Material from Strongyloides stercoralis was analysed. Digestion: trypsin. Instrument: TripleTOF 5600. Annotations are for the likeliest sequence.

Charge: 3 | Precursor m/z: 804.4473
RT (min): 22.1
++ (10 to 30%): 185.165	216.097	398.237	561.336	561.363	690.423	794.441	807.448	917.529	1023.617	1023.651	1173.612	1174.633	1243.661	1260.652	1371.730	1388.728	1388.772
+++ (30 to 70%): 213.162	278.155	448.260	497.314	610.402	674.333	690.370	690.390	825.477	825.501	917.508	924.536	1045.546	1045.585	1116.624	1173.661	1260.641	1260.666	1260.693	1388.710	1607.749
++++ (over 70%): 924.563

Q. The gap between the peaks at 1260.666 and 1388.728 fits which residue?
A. Difference 128.062, in line with glutamine (Q) (residue mass 128.059).

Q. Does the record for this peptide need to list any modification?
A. The answer is no.

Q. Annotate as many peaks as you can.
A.
- 185.165: a2
- 213.162: b2
- 216.097: SQ internal
- 278.155: y2
- 448.260: y4
- 497.314: b5
- 561.336: y5
- 610.402: b6
- 690.390: y6
- 825.477: b8
- 917.508: y8
- 924.563: b9
- 1023.617: b10
- 1045.585: y9
- 1116.624: y10
- 1173.612: y11
- 1243.661: y12-NH3
- 1260.666: y12
- 1388.728: y13

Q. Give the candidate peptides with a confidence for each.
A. LVVNALSQVVQSGAQNIEIAVMK
Reliability: confident

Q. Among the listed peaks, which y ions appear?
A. y2, y4, y5, y6, y8, y9, y10, y11, y12 and y13.

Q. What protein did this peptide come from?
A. Proteasome subunit alpha type (A0A0K0DZY5), residues 191 to 213.